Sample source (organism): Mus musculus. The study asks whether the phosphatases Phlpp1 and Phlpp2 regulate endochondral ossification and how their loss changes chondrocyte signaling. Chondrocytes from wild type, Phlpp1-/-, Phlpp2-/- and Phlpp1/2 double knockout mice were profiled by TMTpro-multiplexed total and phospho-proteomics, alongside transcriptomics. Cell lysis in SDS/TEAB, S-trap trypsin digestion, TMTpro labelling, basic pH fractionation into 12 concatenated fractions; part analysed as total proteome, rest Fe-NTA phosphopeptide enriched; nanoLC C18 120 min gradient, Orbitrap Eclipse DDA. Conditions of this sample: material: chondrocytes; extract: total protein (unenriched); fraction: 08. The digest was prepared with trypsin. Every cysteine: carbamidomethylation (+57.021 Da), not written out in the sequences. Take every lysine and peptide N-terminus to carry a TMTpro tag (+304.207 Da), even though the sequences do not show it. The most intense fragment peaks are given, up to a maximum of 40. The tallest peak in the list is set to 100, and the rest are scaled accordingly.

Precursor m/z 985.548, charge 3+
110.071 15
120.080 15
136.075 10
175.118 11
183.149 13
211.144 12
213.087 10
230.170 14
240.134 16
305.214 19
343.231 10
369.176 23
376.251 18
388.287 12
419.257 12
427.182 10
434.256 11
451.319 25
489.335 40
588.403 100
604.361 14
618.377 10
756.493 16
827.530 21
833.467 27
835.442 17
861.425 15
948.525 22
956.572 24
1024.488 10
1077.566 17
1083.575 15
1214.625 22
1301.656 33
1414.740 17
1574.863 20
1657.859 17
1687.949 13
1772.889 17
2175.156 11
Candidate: ALVPAAELLDSGVISHELYQQLQR
How sure: 99%
PTMs: only the fixed ones
Calculated mass: 2953.6198 Da
Share of listed intensity explained: 63%
From protein: Plectin (Plec, Q9QXS1)
Residues whose order the peaks leave open: P4-A5, S11-V13, Y19-Q23
Marked peaks:
175.118,y1
835.442,y6
948.525,y7
1077.566,y8
1214.625,y9
1301.656,y10
1414.740,y11
1657.859,y14
1772.889,y15
376.251,b1
489.335,b2
588.403,b3
756.493,b5
827.530,b6
956.572,b7
240.134,int. PAA
369.176,int. PAAE
110.071,Imm-H
136.075,Imm-Y
305.214,cleaved tag